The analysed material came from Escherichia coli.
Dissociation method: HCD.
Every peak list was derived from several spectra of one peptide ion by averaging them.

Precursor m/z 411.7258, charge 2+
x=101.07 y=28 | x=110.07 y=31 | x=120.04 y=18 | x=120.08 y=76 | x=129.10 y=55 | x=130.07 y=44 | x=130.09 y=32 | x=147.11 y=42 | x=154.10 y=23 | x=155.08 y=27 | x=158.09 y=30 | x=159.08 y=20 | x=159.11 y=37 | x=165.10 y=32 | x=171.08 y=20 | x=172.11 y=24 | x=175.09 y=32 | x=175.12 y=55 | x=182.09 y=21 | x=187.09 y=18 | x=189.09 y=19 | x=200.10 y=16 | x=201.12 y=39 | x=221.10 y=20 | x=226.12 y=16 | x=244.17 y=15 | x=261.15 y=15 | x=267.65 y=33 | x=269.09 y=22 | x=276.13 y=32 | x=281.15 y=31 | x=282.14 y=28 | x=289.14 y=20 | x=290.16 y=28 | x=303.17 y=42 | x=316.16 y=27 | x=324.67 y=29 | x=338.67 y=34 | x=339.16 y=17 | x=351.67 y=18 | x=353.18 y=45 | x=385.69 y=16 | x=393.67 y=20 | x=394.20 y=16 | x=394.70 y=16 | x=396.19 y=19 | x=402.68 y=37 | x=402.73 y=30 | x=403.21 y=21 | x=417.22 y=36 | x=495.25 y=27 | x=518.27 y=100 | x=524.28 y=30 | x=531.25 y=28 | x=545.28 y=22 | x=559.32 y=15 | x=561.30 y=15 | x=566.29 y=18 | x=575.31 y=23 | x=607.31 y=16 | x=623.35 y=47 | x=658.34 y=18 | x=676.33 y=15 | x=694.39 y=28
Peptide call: QAVAVANK with a sodium ion in place of a proton (+21.982 Da) (unlocalised) (90%)
Labelled peaks: {"623.35": "y(6)", "353.18": "b(4)-NH3", "281.15": "b(3)-H2O", "402.73": "precursor-H2O^2", "524.28": "y(5)", "282.14": "b(3)-NH3", "694.39": "y(7)", "101.07": "a(1)", "172.11": "a(2)", "182.09": "b(2)-H2O", "403.21": "precursor-NH3^2", "200.10": "b(2)"}